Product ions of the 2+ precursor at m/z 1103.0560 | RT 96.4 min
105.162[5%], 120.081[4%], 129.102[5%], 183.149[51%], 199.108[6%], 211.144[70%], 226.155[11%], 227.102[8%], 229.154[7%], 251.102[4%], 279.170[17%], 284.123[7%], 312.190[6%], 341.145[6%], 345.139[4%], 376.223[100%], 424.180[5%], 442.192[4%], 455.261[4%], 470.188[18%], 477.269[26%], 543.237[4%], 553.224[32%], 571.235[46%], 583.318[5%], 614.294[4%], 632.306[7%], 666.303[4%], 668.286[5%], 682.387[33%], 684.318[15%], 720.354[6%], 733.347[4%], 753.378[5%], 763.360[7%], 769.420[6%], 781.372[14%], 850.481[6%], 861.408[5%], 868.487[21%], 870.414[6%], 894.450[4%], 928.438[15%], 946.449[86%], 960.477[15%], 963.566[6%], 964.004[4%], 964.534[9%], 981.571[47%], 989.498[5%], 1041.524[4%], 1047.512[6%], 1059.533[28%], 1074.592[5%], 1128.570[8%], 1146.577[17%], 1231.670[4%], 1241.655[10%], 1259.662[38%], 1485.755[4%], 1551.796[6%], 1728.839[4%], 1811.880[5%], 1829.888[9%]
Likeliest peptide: DYPKQTQVSVLPEGGETPLF
Certainty: 99%
Modified residues: none | Monoisotopic mass: 2204.1001 Da | Bonds covered: 12 of 19 | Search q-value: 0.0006 | Precursor neutral mass: 2204.097 Da | Cleavage: one end was not made by the enzyme | Residues the ladder does not order: D1-Y2, P3-Q5, P12-E13, G14-E16, L19-F20
Fragment assignments:
279.170,y2
376.223,y3
477.269,y4
720.354,y7
946.449,y9
1059.533,y10
964.004,y18²⁺
632.306,b5
733.347,b6
861.408,b7
960.477,b8
1047.512,b9
1146.577,b10
1259.662,b11
1485.755,b13
1728.839,b16
1829.888,b17
928.438,y9-H2O
1041.524,y10-H2O
614.294,b5-H2O
1128.570,b10-H2O
1241.655,b11-H2O
1811.880,b17-H2O
251.102,a2
1231.670,a11
183.149,LP-CO internal
199.108,TP internal
211.144,LP internal
226.155,PK internal
227.102,PE internal
284.123,PEG internal
312.190,TPL internal
341.145,PEGG internal
345.139,GGET internal
455.261,PKQT internal
470.188,PEGGE internal
571.235,PEGGET internal
583.318,PKQTQ internal
682.387,PKQTQV internal
120.081,Imm-F

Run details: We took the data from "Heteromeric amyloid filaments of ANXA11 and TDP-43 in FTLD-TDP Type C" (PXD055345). The sample is from Homo sapiens. Sample details: material: prefrontal cortex, sarkosyl-insoluble filament extract; clinical group: FTLD-TDP type C; extract: sarkosyl-insoluble, chymotrypsin digest; fraction: 4. The enzyme used for digestion was chymotrypsin. The instrument was Q Exactive Plus, and the fragmentation method was HCD.